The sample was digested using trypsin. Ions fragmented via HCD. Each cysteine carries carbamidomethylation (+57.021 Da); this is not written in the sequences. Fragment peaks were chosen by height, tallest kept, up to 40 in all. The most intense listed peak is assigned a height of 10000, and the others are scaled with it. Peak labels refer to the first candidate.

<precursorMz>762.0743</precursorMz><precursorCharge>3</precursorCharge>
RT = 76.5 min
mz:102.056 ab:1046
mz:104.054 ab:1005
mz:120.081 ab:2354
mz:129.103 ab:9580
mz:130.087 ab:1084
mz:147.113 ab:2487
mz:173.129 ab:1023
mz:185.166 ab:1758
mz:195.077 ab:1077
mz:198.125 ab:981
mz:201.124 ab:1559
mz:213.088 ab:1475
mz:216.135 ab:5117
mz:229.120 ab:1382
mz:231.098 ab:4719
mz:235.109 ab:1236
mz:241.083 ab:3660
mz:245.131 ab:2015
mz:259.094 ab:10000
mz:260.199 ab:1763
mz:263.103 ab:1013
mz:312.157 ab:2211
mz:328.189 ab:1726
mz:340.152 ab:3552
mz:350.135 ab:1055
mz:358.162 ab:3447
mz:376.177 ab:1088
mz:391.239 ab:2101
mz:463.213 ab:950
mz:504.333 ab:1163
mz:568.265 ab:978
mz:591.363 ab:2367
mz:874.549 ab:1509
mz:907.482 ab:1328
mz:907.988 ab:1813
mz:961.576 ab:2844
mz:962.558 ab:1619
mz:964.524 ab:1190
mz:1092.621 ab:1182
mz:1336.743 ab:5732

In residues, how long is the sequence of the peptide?
Peptide length = 20 residues.

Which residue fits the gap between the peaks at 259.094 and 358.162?
The gap amounts to 99.068; the matching residue is valine (V) at residue mass 99.068.

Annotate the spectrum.
147.113 y1; 260.199 y2; 391.239 y3; 874.549 y8; 961.576 y9; 1092.621 y10; 1336.743 y12; 907.482 y16^2; 259.094 b2; 358.162 b3; 129.103 y1-H2O; 130.087 y1-NH3; 241.083 b2-H2O; 340.152 b3-H2O; 568.265 b5-H2O; 102.056 a1; 231.098 a2; 173.129 int(SL-CO); 198.125 int(SK-H2O); 201.124 int(SL); 216.135 int(SK); 229.120 int(EV); 235.109 int(FS); 245.131 int(PF); 263.103 int(DF); 328.189 int(VID); 350.135 int(DFS); 104.054 imm. M; 120.081 imm. F; 907.988 y16^2+i

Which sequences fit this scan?
EEVIDFSKPFMSLGISIMIK
Match probability: 99%

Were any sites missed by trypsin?
Missed cleavages: none.